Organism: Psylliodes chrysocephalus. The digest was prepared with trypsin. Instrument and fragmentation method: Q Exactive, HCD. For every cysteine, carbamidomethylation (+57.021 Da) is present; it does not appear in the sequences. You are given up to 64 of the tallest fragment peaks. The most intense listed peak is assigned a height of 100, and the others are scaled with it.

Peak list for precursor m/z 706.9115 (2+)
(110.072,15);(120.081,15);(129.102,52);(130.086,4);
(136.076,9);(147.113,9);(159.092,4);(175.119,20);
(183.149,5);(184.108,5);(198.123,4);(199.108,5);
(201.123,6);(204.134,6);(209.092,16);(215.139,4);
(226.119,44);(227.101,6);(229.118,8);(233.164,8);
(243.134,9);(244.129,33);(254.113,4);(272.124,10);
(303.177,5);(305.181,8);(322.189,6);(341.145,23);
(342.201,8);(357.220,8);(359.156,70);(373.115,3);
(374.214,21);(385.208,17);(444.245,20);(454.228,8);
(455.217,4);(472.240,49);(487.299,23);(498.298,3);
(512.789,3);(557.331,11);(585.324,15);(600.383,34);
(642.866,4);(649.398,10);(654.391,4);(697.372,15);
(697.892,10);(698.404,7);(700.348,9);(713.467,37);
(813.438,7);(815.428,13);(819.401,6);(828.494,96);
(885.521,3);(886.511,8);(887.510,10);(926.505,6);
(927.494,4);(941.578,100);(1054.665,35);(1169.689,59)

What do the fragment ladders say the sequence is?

The precursor sits at m/z 706.9115 with charge 2+, so the neutral mass is 1411.808 Da.

y series (read from the C-terminus; start 19.018, water plus a proton):
y1 175.119: +156.101 = R
y2 303.177: +128.058 = Q
y3 374.214: +71.037 = A
y4 487.299: +113.085 = L/I
y5 600.383: +113.084 = L/I
y6 713.467: +113.084 = L/I
y7 828.494: +115.027 = D
y8 941.578: +113.084 = L/I
y9 1054.665: +113.087 = L/I
y10 1169.689: +115.024 = D
From the last y ion to the intact peptide (MH+): 243.13 = a gap that may be D + K, or R + S (this step gives no order)

Series: b; read from: N-terminus; start: a proton (1.007):
b2 244.129: +243.122 = a gap that may be D + K, or R + S (this step gives no order)
b3 359.156: +115.027 = D
b4 472.240: +113.084 = L/I
b5 585.324: +113.084 = L/I
b6 700.348: +115.024 = D
b7 813.438: +113.090 = L/I

From these steps alone: [gap 243.122]DLLDLLLAQR. Mass does not tell L from I, so L stands for either.

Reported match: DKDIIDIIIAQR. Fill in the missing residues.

243.122 = DK (calculated 243.122)
The whole peptide comes to 1411.803 Da, against 1411.808 measured.

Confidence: 0.99
Fragment ions: 175.119 -> y1, 303.177 -> y2, 374.214 -> y3, 487.299 -> y4, 600.383 -> y5, 713.467 -> y6, 828.494 -> y7, 941.578 -> y8, 1054.665 -> y9, 1169.689 -> y10, 649.398 -> y11²⁺, 244.129 -> b2, 359.156 -> b3, 472.240 -> b4, 585.324 -> b5, 700.348 -> b6, 813.438 -> b7, 226.119 -> b2-H2O, 227.101 -> b2-NH3, 341.145 -> b3-H2O, 454.228 -> b4-H2O, 455.217 -> b4-NH3, 444.245 -> a4, 557.331 -> a5, 201.123 -> int DI-CO, 229.118 -> int DI, 342.201 -> int DII